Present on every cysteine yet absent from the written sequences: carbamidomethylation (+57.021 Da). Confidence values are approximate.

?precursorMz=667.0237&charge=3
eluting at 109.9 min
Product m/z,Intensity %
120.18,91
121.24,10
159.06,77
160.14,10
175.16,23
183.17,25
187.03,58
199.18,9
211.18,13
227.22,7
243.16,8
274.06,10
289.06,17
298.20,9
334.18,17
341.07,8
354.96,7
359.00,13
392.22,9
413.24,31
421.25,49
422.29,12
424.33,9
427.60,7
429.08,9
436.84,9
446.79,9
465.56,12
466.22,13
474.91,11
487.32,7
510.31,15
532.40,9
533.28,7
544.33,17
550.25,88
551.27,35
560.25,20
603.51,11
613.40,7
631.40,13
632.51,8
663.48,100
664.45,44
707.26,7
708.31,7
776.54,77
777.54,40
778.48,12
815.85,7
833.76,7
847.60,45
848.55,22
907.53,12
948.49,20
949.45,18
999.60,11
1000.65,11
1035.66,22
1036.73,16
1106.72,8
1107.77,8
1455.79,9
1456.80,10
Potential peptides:
* SVFPISDFASTALLEFVR - confident
Elemental formula: C94H143N21O27
Calculated monoisotopic mass: 1998.0462 Da
Precursor mass error: +1.5 ppm
Protein's organism: Methylorubrum extorquens
Stretches of unproven order: S1-V2, P4-I5, D7-F8
Fragment matches:
y1: 175.16
y2: 274.06
y3: 421.25
y3 2+: 211.18
y4: 550.25
y5: 663.48
y6: 776.54
y7: 847.60
y7 2+: 424.33
y8: 948.49
y8 2+: 474.91
y9: 1035.66
y10: 1106.72
y13: 1455.79
y15 2+: 833.76
b2: 187.03
b3: 334.18
b5: 544.33
b6: 631.40
y4-H2O: 532.40
b4-H2O: 413.24
b6-H2O: 613.40
a2: 159.06
b12-H2O 2+ or a6: 603.51
F immonium: 120.18
y3 isotope: 422.29
y4 isotope: 551.27
y5 isotope: 664.45
y6 isotope: 777.54
y7 isotope: 848.55
y9 isotope: 1036.73

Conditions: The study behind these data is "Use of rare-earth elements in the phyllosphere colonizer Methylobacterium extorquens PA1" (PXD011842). Taxonomy: Methylorubrum extorquens PA1. Experimental condition: strain: PA1; material: bacterial cells. For digestion, trypsin was used. The peptide ions were fragmented by HCD; the mass spectrometer was Orbitrap Fusion. Fragment masses are of low resolution, good to about 0.5 m/z.